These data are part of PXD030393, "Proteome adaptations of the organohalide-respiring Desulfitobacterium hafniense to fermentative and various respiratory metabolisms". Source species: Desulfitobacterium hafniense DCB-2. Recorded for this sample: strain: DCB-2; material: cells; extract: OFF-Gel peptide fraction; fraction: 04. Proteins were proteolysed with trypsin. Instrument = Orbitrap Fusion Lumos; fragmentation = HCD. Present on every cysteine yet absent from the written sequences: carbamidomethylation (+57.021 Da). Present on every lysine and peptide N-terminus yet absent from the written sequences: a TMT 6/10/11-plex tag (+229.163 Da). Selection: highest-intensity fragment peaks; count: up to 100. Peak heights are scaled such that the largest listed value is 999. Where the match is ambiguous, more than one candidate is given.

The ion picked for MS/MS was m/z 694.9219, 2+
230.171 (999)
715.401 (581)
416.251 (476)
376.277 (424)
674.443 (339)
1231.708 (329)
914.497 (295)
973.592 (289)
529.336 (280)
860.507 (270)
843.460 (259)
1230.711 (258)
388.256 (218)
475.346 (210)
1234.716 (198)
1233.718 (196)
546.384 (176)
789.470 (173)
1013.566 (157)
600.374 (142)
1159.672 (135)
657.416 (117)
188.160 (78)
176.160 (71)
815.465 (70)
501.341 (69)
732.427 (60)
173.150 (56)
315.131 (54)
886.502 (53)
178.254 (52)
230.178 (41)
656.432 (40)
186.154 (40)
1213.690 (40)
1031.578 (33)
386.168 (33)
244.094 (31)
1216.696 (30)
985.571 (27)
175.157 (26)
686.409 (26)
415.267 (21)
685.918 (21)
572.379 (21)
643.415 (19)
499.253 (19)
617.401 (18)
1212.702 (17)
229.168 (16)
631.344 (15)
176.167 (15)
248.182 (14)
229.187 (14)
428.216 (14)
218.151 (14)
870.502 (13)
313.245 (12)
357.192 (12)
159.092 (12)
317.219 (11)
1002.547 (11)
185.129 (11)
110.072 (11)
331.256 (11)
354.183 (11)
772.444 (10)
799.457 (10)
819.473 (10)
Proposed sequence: WLADQAVK
ID confidence: 0.99
Modified residues: only the fixed ones; Formula: C59[13C]8H107N13[15N]2O16; Theoretical neutral mass: 1387.8229 Da; Mass error: +4.5 ppm; Bonds covered: 7 of 7; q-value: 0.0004; Taxon: Desulfitobacterium hafniense; Neutral mass: 1387.829 Da; Stretches of unproven order: none
Ion assignments: {"159.092": "W immonium", "185.129": "internal-LA", "230.171": "cleaved tag", "244.094": "internal-DQ", "315.131": "internal-ADQ", "376.277": "y1", "386.168": "internal-ADQA", "388.256": "a1", "416.251": "b1", "428.216": "internal-LADQ", "475.346": "y2", "501.341": "a2", "529.336": "b2", "546.384": "y3", "572.379": "a3", "600.374": "b3", "656.432": "y4-H2O", "657.416": "y4-NH3", "674.443": "y4", "685.918": "precursor-H2O^2+", "686.409": "precursor-NH3^2+", "715.401": "b4", "772.444": "y5-NH3", "789.470": "y5", "815.465": "a5", "843.460": "b5", "860.507": "y6", "886.502": "a6", "914.497": "b6", "973.592": "y7", "985.571": "a7", "1013.566": "b7"}